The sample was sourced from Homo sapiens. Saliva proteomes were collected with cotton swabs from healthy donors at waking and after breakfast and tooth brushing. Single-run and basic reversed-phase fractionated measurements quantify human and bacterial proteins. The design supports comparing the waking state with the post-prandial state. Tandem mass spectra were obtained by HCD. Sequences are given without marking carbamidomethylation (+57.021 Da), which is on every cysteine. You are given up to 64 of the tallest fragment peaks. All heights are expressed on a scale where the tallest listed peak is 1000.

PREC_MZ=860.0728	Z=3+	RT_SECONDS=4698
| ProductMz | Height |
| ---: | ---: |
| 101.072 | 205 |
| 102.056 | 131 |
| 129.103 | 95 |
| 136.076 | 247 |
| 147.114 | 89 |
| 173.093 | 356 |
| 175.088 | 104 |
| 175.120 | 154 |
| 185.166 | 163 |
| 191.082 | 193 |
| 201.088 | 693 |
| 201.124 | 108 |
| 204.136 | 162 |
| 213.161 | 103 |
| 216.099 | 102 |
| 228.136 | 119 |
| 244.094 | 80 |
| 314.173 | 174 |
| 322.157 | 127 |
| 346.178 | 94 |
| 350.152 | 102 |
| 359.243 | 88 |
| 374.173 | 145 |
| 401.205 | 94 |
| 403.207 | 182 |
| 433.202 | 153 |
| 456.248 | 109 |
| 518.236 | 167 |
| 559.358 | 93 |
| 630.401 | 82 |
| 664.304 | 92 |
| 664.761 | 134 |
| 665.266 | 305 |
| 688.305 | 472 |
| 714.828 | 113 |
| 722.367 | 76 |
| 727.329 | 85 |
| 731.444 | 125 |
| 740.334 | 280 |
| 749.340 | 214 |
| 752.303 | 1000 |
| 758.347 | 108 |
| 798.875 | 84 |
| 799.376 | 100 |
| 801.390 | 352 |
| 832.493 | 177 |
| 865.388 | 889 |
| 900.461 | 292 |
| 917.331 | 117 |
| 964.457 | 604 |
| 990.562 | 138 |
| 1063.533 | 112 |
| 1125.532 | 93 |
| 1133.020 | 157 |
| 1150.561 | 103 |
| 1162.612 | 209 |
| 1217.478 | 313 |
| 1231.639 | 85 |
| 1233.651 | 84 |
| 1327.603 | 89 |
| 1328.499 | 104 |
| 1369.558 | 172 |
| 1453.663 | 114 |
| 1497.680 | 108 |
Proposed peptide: AELSQMQTHVSDTSVVLSM(+15.99)DNNR 0.99
PTMs: oxidation on M19 | Calculated monoisotopic mass: 2577.1799 Da | Precursor error: +6.5 ppm | Cleavages seen: 14 of 22 | Measured neutral mass: 2577.197 Da | Order not fixed by the main ion series: A1-E2, Q5-V10, S11-D12
Peak assignments: 175.120 -> y1, 403.207 -> y3, 518.236 -> y4, 665.266 -> y5, 752.303 -> y6, 865.388 -> y7, 433.202 -> y7++, 964.457 -> y8, 1063.533 -> y9, 1150.561 -> y10, 1453.663 -> y13, 1133.020 -> y20++, 201.088 -> b2, 314.173 -> b3, 401.205 -> b4, 1125.532 -> b10, 1327.603 -> b12, 664.304 -> b12++, 714.828 -> b13++, 758.347 -> b14++, 688.305 -> y6-CH4SO, 801.390 -> y7-CH4SO, 900.461 -> y8-CH4SO, 1497.680 -> b14-H2O, 749.340 -> b14-H2O++, 798.875 -> b15-H2O++, 173.093 -> a2, 185.166 -> int(VL-CO), 201.124 -> int(LS), 213.161 -> int(VL), 216.099 -> int(SQ), 101.072 -> immonium Q, 102.056 -> immonium E, 799.376 -> b15-H2O++ iso1